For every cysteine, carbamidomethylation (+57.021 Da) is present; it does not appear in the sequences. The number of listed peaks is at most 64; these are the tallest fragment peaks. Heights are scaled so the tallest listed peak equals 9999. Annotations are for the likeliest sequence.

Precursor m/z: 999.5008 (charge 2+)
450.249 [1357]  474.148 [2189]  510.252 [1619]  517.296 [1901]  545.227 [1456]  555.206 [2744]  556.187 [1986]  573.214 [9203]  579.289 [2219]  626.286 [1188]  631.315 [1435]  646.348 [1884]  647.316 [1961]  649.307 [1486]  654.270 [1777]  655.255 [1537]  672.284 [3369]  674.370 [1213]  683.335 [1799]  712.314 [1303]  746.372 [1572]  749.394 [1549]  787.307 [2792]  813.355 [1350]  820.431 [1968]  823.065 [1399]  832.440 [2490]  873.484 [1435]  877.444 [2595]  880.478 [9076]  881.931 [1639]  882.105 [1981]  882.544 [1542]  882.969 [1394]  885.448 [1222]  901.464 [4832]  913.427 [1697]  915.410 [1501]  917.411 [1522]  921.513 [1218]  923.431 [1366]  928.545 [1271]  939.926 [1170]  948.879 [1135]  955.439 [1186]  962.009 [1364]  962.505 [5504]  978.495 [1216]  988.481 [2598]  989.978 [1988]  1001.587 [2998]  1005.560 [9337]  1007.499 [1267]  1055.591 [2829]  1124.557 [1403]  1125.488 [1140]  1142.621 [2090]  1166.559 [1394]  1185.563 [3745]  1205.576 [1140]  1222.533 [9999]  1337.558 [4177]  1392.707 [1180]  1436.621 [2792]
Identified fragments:
  510.252 y4
  647.316 y5
  746.372 y6
  1055.591 y9
  1142.621 y10
  1392.707 y12
Ranking:
1. NLQSYSYSPIVVHFESK, probability 0.90
Modified residues: none
Precursor mass error: -1.2 ppm
Cleavages seen: 6 of 16
Order not shown by the fragments: N1-Y5, S6-Y7, P9-V11, F14-K17

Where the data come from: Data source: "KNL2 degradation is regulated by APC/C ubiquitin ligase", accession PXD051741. Species: Arabidopsis thaliana. Sample conditions: extract: IgG bead affinity purification, in-gel tryptic digest. The sample was digested using trypsin. Instrument used: maXis.